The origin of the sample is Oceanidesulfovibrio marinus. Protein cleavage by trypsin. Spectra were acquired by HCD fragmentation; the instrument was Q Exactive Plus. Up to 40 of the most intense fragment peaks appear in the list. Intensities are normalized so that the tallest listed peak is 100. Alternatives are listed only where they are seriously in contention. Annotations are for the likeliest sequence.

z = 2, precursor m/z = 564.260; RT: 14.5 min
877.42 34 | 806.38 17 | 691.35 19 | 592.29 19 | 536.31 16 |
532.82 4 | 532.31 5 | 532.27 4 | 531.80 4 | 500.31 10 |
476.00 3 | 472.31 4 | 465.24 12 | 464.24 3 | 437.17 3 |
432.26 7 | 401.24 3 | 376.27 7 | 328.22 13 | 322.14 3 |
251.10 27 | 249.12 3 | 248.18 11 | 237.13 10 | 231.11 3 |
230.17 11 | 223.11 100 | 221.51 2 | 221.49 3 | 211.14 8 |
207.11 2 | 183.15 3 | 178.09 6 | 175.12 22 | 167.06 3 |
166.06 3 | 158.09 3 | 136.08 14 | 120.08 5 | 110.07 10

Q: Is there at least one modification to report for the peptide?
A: Yes. Reportable: carbamidomethylation on C6.

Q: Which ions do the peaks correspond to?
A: 223.11 [a2] | 877.42 [y8] | 251.10 [b2] | 175.12 [y1] | 592.29 [y5] | 691.35 [y6] | 806.38 [y7] | 136.08 [imm. Y] | 432.26 [y4] | 158.09 [y1-NH3] | 322.14 [b3] | 437.17 [b4]

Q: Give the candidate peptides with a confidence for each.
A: SYADVC(+57.02)SAVR
Est. probability: 99%
Runners-up: -

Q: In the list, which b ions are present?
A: b2, b3 and b4.

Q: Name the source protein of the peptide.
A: NAD-dependent epimerase/dehydratase family protein (E8L03_01300, A0ABX6NAL7), residues 81 to 90 (not unique: other genes encoding it, 1).

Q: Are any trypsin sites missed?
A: Zero missed sites.

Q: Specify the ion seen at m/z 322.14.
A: m/z 322.14 is assigned as b3, that is, the first 3 residues (SYA), charge 1+.